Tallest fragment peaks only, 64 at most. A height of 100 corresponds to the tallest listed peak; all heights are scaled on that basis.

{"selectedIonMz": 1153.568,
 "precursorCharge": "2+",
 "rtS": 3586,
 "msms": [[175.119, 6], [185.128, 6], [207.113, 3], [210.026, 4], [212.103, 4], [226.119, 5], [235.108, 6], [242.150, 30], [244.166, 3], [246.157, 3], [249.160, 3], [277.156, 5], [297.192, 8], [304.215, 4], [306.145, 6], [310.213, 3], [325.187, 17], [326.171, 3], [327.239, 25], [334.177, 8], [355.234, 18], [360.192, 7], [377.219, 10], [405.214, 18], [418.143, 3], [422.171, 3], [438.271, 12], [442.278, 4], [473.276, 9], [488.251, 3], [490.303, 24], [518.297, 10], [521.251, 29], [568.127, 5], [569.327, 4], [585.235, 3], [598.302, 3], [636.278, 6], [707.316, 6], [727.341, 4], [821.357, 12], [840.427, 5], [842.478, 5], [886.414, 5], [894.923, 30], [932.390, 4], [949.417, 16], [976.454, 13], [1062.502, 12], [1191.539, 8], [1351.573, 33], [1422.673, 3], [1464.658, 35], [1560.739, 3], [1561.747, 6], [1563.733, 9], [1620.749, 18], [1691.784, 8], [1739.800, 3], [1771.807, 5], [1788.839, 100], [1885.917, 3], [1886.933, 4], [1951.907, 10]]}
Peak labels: 175.119 [y1+], 246.157 [y2+], 521.251 [y5+], 636.278 [y6+], 707.316 [y7+], 821.357 [y8+], 949.417 [y9+], 1062.502 [y10+], 1191.539 [y11+], 1351.573 [y12+], 1464.658 [y13+], 1563.733 [y14+], 1620.749 [y15+], 1691.784 [y16+], 1788.839 [y17+], 894.923 [y17++], 1951.907 [y18+], 976.454 [y18++], 185.128 [b2+], 242.150 [b3+], 355.234 [b4+], 518.297 [b5+], 842.478 [b9+], 932.390 [y9-NH3+], 1771.807 [y17-NH3+], 886.414 [y17-NH3++], 327.239 [a4+], 490.303 [a5+], 226.119 [internal-PAG], 249.160 [internal-LY-CO], 277.156 [internal-LY], 325.187 [internal-PAGV], 334.177 [internal-GLY], 405.214 [internal-AGLY], 438.271 [internal-PAGVI], 598.302 [internal-PAGVIC[Carbamidomethyl]]
ID: LAGLYPAGVIC[Carbamidomethyl]EIQNADGSMAR (0.99)
PTMs: carbamidomethylation on C11
Molecular formula: C98H160N28O32S2
Explained intensity: 82%
Backbone bonds with an ion: 18 of 21
Organism: Synechocystis sp.
Observed mass: 2305.121 Da

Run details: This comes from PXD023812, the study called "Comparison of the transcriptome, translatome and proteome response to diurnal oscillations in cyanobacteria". Sample from Synechocystis sp. PCC 6803 substr. GT-I. Experimental condition: strain: PCC 6803 substrain GT-I; material: cells; medium: BG-11; setting: turbidostat photobioreactor, artificial day-night light regime, 7% CO2. Enzyme: trypsin. Which instrument and fragmentation? Q Exactive HF and HCD.